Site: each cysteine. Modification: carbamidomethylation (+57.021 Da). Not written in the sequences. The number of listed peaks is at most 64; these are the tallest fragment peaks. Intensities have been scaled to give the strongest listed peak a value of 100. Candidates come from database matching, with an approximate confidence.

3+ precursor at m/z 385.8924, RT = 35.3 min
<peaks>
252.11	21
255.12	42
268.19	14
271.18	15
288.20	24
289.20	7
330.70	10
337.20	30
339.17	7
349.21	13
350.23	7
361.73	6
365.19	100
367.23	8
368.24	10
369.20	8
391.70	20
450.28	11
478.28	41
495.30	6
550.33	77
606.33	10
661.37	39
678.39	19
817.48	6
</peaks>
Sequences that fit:
1) HGGILQYVLR | 0.99
Modifications: none
Elemental formula: C53H86N16O13
Cleavages seen: 5 of 9
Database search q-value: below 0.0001
Neutral mass: 1154.655 Da
Assigned peaks: 252.11 (b3), 271.18 (y2-17), 288.20 (y2), 337.20 (a4), 365.19 (b4), 450.28 (a5), 478.28 (b5), 550.33 (y4), 606.33 (b6), 661.37 (y5-17), 678.39 (y5)

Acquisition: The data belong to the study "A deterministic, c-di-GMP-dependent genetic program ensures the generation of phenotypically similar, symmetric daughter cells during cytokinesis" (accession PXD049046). Sample origin: Myxococcus xanthus. Proteins were subjected to digestion with trypsin. Spectra from Orbitrap Exploris 480, fragmentation method HCD.